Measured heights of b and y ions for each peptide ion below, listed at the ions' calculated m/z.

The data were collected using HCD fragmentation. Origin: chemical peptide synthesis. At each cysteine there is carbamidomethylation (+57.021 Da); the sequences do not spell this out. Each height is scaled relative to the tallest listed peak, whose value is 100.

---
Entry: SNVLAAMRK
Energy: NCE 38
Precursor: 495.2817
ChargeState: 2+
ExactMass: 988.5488
peak_list:
  147.113: 65  # y(1)
  202.082: 100  # b(2)
  301.151: 16  # b(3)
  505.292: 22  # y(4)
  576.329: 51  # y(5)
  689.413: 42  # y(6)
  788.481: 12  # y(7)

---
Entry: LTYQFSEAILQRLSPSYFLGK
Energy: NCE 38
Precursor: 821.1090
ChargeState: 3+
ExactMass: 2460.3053
peak_list:
  147.113: 32  # y(1)
  204.134: 100  # y(2)
  215.139: 44  # b(2)
  317.218: 46  # y(3)
  464.287: 20  # y(4)
  627.350: 5  # y(5)
  811.435: 16  # y(7)
  898.467: 6  # y(8)
  904.999: 9  # y(16)^2
  978.533: 6  # y(17)^2
  1167.652: 11  # y(10)
  1295.711: 9  # y(11)
  1408.795: 16  # y(12)
  1592.916: 8  # y(14)

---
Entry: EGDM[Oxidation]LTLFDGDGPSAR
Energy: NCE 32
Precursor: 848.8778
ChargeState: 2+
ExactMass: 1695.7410
peak_list:
  175.119: 11  # y(1)
  246.156: 5  # y(2)
  302.098: 12  # b(3)
  333.188: 2  # y(3)
  430.241: 7  # y(4)
  449.134: 12  # b(4)
  487.262: 100  # y(5)
  562.218: 4  # b(5)
  602.289: 5  # y(6)
  659.311: 58  # y(7)
  663.265: 3  # b(6)
  698.332: 1  # y(13)^2
  774.338: 49  # y(8)
  776.349: 4  # b(7)
  921.406: 77  # y(9)
  923.418: 6  # b(8)
  1034.490: 59  # y(10)
  1135.538: 65  # y(11)
  1248.622: 15  # y(12)

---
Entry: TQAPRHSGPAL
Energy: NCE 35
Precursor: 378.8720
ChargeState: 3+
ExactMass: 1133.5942
peak_list:
  132.102: 84  # y(1)
  203.139: 8  # y(2)
  230.114: 100  # b(2)
  300.192: 3  # y(3)
  301.151: 21  # b(3)
  346.185: 13  # b(6)^2
  357.213: 1  # y(4)
  389.701: 9  # b(7)^2
  418.212: 38  # b(8)^2
  444.245: 2  # y(5)
  453.251: 3  # y(9)^2
  466.738: 6  # b(9)^2
  554.305: 11  # b(5)
  581.304: 1  # y(6)
  691.363: 7  # b(6)
  737.405: 1  # y(7)
  778.395: 3  # b(7)
  834.458: 5  # y(8)
  835.417: 48  # b(8)

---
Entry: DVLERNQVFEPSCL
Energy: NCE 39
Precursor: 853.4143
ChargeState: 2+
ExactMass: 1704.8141
peak_list:
  132.102: 4  # y(1)
  215.103: 18  # b(2)
  292.133: 100  # y(2)
  328.187: 9  # b(3)
  379.165: 25  # y(3)
  428.220: 4  # b(7)^2
  457.229: 5  # b(4)
  476.217: 63  # y(4)
  613.330: 18  # b(5)
  727.373: 11  # b(6)
  855.432: 29  # b(7)
  954.500: 22  # b(8)
  1101.569: 16  # b(9)
  1230.611: 34  # b(10)

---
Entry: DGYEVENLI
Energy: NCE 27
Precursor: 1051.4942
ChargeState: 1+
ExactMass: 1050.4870
peak_list:
  336.119: 30  # b(3)
  465.162: 92  # b(4)
  564.230: 65  # b(5)
  693.273: 36  # b(6)
  807.316: 30  # b(7)
  920.400: 100  # b(8)

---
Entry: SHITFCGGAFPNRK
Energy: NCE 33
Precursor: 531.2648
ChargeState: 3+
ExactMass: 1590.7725
peak_list:
  147.113: 7  # y(1)
  225.098: 48  # b(2)
  257.658: 19  # y(4)^2
  293.653: 1  # b(5)^2
  303.214: 1  # y(2)
  331.193: 12  # y(5)^2
  338.182: 15  # b(3)
  366.711: 2  # y(6)^2
  373.668: 2  # b(6)^2
  395.222: 3  # y(7)^2
  402.179: 5  # b(7)^2
  417.257: 6  # y(3)
  423.733: 4  # y(8)^2
  430.690: 6  # b(8)^2
  503.748: 9  # y(9)^2
  514.310: 100  # y(4)
  577.282: 9  # y(10)^2
  586.298: 6  # b(5)
  627.806: 16  # y(11)^2
  661.378: 30  # y(5)
  684.348: 17  # y(12)^2
  723.341: 1  # b(13)^2
  732.415: 10  # y(6)
  746.329: 4  # b(6)
  789.437: 11  # y(7)
  803.350: 2  # b(7)
  846.458: 23  # y(8)
  860.372: 20  # b(8)
  931.409: 20  # b(9)
  1006.489: 9  # y(9)
  1078.477: 1  # b(10)
  1153.557: 3  # y(10)